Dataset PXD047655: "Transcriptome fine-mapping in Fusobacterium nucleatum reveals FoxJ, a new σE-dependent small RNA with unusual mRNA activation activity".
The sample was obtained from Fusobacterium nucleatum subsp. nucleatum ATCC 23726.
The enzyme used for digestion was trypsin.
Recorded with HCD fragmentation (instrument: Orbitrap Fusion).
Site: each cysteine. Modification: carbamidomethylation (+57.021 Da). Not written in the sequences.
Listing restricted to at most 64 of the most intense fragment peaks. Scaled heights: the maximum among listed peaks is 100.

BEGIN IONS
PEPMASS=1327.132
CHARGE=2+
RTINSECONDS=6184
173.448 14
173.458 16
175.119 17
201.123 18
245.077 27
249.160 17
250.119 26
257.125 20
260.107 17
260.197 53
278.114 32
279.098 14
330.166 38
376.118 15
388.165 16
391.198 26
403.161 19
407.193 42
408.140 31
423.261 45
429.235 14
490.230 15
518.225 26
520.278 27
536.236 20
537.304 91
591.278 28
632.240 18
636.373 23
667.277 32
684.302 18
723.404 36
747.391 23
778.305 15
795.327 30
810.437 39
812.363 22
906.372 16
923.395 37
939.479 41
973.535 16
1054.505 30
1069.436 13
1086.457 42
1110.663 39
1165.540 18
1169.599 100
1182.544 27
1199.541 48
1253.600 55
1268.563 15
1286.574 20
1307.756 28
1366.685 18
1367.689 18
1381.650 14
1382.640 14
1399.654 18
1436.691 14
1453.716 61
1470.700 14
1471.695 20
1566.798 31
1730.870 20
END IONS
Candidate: KYDEMQQYLSLAQDESSVNYLK via the M+1 peak
ID confidence: 90%
Mods: none
Calculated mass: 2651.2425 Da
Measured neutral mass: 2652.249 Da (M+1 peak)
Residues whose order the peaks leave open: K1-D3, L21-K22
Fragment ions: 537.304 = y(4)+, 1453.716 = y(13)+, 1253.600 = y(11)+, 260.197 = y(2)+, 1199.541 = b(9)+, 423.261 = y(3)+, 407.193 = b(3)+, 1086.457 = b(8)+, 939.479 = y(8)+, 810.437 = y(7)+, 923.395 = b(7)+, 723.404 = y(6)+, 667.277 = b(5)+, 278.114 = internal NY, 408.140 = internal YDE, 1566.798 = y(14)+, 1054.505 = y(9)+, 795.327 = b(6)+, 245.077 = internal DE, 520.278 = y(4)-NH3+, 391.198 = internal NYL, 518.225 = b(4)-H2O+, 250.119 = internal NY-CO, 636.373 = y(5)+, 1286.574 = b(10)+, 257.125 = internal QQ, 1471.695 = b(12)+ 13C, 536.236 = b(4)+, 201.123 = internal LS, 1367.689 = y(12)+ 13C, 1399.654 = b(11)+, 1165.540 = y(10)-NH3+, 1366.685 = y(12)+, 260.107 = internal MQ, 906.372 = b(7)-NH3+, 388.165 = internal MQQ, 376.118 = internal DEM, 1268.563 = b(10)-H2O+, 778.305 = b(6)-NH3+, 1382.640 = b(11)-NH3+, 1470.700 = b(12)+, 279.098 = internal YD, 1381.650 = b(11)-H2O+, 1436.691 = y(13)-NH3+, 1069.436 = b(8)-NH3+